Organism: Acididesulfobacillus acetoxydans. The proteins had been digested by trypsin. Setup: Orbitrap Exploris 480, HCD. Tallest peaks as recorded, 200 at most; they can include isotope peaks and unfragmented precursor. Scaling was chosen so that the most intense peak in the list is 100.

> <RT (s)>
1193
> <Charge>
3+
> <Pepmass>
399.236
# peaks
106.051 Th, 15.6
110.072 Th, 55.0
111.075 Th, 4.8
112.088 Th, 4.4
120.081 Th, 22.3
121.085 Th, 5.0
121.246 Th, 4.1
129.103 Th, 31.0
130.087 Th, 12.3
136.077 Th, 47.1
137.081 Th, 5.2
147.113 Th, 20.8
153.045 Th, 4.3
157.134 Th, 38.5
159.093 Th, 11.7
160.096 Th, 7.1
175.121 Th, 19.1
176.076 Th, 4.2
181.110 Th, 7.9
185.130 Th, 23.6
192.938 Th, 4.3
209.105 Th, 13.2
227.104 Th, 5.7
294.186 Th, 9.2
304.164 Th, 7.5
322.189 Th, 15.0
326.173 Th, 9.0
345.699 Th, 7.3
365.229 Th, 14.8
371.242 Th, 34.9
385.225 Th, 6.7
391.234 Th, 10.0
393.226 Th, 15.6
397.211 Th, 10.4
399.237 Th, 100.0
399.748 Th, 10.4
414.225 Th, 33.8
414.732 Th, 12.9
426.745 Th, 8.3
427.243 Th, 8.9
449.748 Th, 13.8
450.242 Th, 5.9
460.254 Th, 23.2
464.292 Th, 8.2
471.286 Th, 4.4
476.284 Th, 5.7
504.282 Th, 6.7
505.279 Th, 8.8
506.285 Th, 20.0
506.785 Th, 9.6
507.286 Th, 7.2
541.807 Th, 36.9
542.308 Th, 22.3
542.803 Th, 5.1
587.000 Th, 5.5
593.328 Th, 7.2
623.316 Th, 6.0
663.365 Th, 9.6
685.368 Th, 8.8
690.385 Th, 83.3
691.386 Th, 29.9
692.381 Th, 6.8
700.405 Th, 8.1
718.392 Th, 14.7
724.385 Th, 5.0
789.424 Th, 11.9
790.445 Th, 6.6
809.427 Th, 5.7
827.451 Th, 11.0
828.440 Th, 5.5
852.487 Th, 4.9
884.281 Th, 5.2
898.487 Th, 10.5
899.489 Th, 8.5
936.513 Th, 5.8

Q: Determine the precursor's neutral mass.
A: By the relation M = (m/z − 1.00728) × 3, M is 1194.686 Da.

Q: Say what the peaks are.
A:
- immonium H, 110.072
- immonium H isotope, 111.075
- immonium F, 120.081
- immonium F isotope, 121.085
- y1-H2O, 129.103
- y1-NH3, 130.087
- y1, 147.113
- a2, 157.134
- int. AH-CO, 181.110
- b2, 185.130
- int. AH, 209.105
- int. PE, 227.104
- y2, 294.186
- int. LAH, 322.189
- int. PEV, 326.173
- y6^2+, 345.699
- parent-H2O^3+, 393.226
- int. PEVA, 397.211
- parent^3+, 399.237
- y7^2+, 414.225
- y8^2+, 449.748
- y4, 464.292
- y9^2+, 506.285
- y9^2+ isotope, 506.785
- y9^2+ 2nd isotope, 507.286
- y10^2+, 541.807
- y10^2+ isotope, 542.308
- y5, 593.328
- y6, 690.385
- y6 isotope, 691.386
- y7-H2O, 809.427
- y7, 827.451
- y8, 898.487
- y8 isotope, 899.489

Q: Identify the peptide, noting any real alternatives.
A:
1) IALAHPEVAFK 99%

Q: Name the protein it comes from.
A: DNA mismatch repair protein MutL (mutL, A0A8S0Y3C2), residues 179 to 189.

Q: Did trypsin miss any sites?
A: It has none.

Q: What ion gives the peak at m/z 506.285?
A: The peak at m/z 506.285 belongs to y9^2+, i.e. the last 9 residues (LAHPEVAFK), charge 2+.

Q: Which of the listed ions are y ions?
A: y1, y2, y4, y5, y6, y7, y8, y9 and y10.